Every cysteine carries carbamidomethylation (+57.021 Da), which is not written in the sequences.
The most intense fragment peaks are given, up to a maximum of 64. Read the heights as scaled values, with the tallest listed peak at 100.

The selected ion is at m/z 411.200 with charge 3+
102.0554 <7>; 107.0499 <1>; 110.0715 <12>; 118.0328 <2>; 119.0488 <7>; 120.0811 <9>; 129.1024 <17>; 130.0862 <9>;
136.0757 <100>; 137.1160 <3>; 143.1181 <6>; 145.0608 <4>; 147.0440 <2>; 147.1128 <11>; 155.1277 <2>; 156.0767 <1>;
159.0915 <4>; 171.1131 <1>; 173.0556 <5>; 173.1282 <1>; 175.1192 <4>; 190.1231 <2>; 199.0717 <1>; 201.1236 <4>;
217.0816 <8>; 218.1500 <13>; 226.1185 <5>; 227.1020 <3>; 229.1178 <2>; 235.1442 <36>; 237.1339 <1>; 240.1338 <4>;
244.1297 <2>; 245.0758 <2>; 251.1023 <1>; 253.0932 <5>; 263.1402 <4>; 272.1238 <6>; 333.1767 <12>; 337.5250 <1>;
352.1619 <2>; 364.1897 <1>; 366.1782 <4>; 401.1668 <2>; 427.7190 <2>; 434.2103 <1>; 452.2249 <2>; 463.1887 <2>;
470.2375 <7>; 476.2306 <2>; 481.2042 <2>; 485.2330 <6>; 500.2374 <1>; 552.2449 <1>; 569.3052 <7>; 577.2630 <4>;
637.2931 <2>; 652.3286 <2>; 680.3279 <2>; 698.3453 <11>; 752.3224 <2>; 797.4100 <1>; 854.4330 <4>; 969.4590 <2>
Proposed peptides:
1. YVDGVEVHN[+0.9840]AK 0.90
Share of listed intensity explained: 77% | Bond coverage: 9 of 10 | Order not fixed by the main ion series: Y1-V2
Assignments:
m/z 102.0554: E immonium
m/z 110.0715: H immonium
m/z 129.1024: y(1)-H2O
m/z 130.0862: y(1)-NH3
m/z 136.0757: Y immonium
m/z 145.0608: internal DG-CO
m/z 147.1128: y(1)
m/z 173.0556: internal DG
m/z 201.1236: y(2)-NH3
m/z 218.1500: y(2)
m/z 229.1178: internal VE
m/z 235.1442: a(2)
m/z 237.1339: internal VH
m/z 253.0932: internal HN[+0.9840]
m/z 263.1402: b(2)
m/z 272.1238: internal VDG
m/z 333.1767: y(3)
m/z 352.1619: internal VHN[+0.9840]
m/z 366.1782: internal EVH
m/z 401.1668: internal DGVE
m/z 427.7190: y(8)^2
m/z 452.2249: y(4)-H2O
m/z 470.2375: y(4)
m/z 476.2306: y(9)-H2O^2
m/z 481.2042: internal EVHN[+0.9840]
m/z 485.2330: y(9)^2
m/z 569.3052: y(5)
m/z 680.3279: y(6)-H2O
m/z 698.3453: y(6)
m/z 797.4100: y(7)
m/z 854.4330: y(8)
m/z 969.4590: y(9)

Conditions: Organism: Homo sapiens. The sample: material: formalin-fixed paraffin-embedded tumor tissue; clinical group: diffuse large B-cell lymphoma; mixed: patient tumor and super-SILAC cell line standard; extract: tryptic peptides, strong anion exchange fractionation. The peptide ions were fragmented by HCD.